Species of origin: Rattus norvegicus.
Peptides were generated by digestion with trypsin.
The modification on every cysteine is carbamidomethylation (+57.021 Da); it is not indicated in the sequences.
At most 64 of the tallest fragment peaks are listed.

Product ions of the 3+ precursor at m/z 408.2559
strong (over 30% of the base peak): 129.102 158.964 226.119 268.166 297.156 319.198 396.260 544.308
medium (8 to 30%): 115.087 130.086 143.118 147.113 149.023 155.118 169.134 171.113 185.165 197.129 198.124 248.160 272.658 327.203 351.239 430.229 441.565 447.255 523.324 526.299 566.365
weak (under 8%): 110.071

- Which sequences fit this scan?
  AVKPVALPQATK, 99%

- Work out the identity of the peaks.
  147.113 (y1 +K); 248.160 (y2 +T); 319.198 (y3 +A); 447.255 (y4 +Q); 544.308 (y5 +P); 272.658 (y5++); 171.113 (b2 +AV); 396.260 (b4 +KP); 566.365 (b6 +VA); 129.102 (y1-H2O); 130.086 (y1-NH3); 430.229 (y4-NH3); 526.299 (y5-H2O); 143.118 (a2); 268.166 (int(PVA)); 297.156 (int(PQA))

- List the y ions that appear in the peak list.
  y1, y2, y3, y4 and y5.

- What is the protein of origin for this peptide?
  Cathepsin G (Ctsg, P17977), residues 124 to 135.

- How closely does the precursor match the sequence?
  Taking 408.2554 as the calculated m/z, the error equals +1.1 ppm.

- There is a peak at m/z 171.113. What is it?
  The m/z 171.113 peak is b2, meaning the first 2 residues (AV), charge 1+.